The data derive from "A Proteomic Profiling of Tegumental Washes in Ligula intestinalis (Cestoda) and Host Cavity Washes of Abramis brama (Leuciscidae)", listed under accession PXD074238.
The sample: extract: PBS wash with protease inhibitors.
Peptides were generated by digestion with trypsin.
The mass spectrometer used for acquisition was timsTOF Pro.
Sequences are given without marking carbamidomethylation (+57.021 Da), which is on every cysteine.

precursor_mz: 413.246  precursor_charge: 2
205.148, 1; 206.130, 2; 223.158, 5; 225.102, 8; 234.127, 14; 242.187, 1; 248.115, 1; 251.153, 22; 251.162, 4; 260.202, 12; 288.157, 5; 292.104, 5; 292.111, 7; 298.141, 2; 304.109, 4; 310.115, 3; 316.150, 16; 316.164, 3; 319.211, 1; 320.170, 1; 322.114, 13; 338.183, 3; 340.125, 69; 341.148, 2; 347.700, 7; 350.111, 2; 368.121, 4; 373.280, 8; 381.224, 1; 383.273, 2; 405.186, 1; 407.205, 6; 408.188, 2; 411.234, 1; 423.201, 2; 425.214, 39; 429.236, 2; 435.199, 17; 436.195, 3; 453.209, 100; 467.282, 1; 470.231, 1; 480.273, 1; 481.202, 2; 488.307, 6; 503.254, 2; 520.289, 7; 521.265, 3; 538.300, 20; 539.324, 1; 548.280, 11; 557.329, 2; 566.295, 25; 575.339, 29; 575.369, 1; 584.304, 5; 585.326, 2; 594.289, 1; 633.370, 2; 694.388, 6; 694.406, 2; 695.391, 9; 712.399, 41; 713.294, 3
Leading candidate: IHSDILK, probability 0.50; IHSDIIK, probability 0.50
Observed mass: 824.477 Da
Matched peaks (first sequence): [(223.158, "a2"), (242.187, "y2-H2O"), (251.153, "b2"), (298.141, "int(SDI-H2O)"), (316.150, "int(SDI)"), (320.170, "b3-H2O"), (322.114, "int(HSD-H2O)"), (338.183, "b3"), (340.125, "int(HSD)"), (347.700, "y6-H2O^2"), (373.280, "y3"), (425.214, "a4"), (429.236, "int(SDIL)"), (435.199, "b4-H2O"), (453.209, "b4"), (488.307, "y4"), (538.300, "a5"), (548.280, "b5-H2O"), (557.329, "y5-H2O"), (566.295, "b5"), (575.339, "y5"), (694.388, "y6-H2O"), (712.399, "y6")]